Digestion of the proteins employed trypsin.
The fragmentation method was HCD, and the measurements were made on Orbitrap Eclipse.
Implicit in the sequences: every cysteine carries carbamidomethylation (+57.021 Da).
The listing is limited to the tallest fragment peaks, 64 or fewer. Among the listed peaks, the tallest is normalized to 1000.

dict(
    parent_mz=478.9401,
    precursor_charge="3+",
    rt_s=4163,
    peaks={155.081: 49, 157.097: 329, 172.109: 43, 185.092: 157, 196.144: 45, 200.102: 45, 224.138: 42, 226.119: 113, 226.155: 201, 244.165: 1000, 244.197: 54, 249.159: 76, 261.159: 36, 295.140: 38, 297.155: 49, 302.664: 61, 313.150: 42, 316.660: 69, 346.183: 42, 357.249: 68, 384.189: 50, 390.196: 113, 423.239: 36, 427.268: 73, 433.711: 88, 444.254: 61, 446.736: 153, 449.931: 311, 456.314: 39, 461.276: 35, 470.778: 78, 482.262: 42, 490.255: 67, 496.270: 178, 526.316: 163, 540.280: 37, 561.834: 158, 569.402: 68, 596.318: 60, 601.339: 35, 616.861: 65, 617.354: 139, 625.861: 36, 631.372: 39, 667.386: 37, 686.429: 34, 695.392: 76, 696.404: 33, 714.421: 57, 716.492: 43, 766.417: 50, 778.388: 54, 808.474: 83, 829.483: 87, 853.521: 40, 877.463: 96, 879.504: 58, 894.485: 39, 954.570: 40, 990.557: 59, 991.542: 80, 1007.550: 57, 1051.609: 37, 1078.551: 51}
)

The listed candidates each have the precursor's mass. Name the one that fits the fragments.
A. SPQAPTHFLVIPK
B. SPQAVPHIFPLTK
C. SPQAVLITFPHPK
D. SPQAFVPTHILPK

Choose A, SPQAPTHFLVIPK. Matching the b and y ions to the spectrum gives 18 for A, 7 for B, 9 for C and 11 for D.

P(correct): 0.99
Peak assignments: y2 244.165, a2 157.097, y12+++ 449.931, y2-H2O 226.155, y9++ 526.316, y10++ 561.834, b2 185.092, y11-NH3++ 617.354, PQ internal 226.119, b8++ 433.711, y7++ 427.268, y5 569.402, y3 357.249, b9++ 490.255, y11-H2O++ 616.861, b11++ 596.318, b10 1078.551, b4 384.189, PQA internal 297.155, QA internal 200.102, QA-CO internal 172.109, b3 313.150, y7 853.521, y8 954.570, y4 456.314, b3-H2O 295.140, y9 1051.609, FL internal 261.159, y11++ 625.861